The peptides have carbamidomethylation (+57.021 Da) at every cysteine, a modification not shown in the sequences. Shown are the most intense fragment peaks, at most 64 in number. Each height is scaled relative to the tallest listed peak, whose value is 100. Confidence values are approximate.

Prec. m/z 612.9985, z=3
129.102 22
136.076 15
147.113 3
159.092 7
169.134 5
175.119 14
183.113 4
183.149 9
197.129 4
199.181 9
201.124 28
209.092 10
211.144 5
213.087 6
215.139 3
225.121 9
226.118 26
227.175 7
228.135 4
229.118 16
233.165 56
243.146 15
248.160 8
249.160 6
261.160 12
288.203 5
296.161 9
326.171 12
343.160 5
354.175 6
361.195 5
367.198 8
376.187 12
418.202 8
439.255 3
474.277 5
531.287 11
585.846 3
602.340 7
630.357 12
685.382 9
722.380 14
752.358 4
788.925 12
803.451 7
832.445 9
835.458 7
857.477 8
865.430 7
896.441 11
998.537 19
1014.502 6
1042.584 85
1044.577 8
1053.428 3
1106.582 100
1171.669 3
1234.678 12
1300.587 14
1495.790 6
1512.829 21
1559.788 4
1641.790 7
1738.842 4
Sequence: FLDLNKPLFM[Oxidation]QIWR (confidence 0.99)
Modifications: oxidation on M10
Precursor mass error: -1.1 ppm
Bonds covered: 9 of 13
Source protein: Ceramide very long chain fatty acid hydroxylase (SMACR_07221, A0A8S8ZS84)
Species: Sordaria macrospora
Neutral mass: 1835.974 Da
Assigned peaks: Imm-W = 159.092, y(1) = 175.119, a(2) = 233.165, b(2)-H2O = 243.146, b(2) = 261.160, internal-DLN = 343.160, y(2) = 361.195, b(3) = 376.187, y(3) = 474.277, y(4) = 602.340, y(5)-CH4SO = 685.382, y(12)^2 = 788.925, y(6)-CH4SO = 832.445, y(6) = 896.441, y(8)-CH4SO = 1042.584, y(8) = 1106.582, y(9) = 1234.678, y(12)-CH4SO = 1512.829, y(12)-NH3 = 1559.788

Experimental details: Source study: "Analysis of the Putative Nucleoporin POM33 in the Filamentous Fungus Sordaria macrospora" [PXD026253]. The sample is from Sordaria macrospora. Digest: trypsin. Instrument: Q Exactive HF. Fragment peaks have been charge-reduced to 1+ wherever their charge could be determined.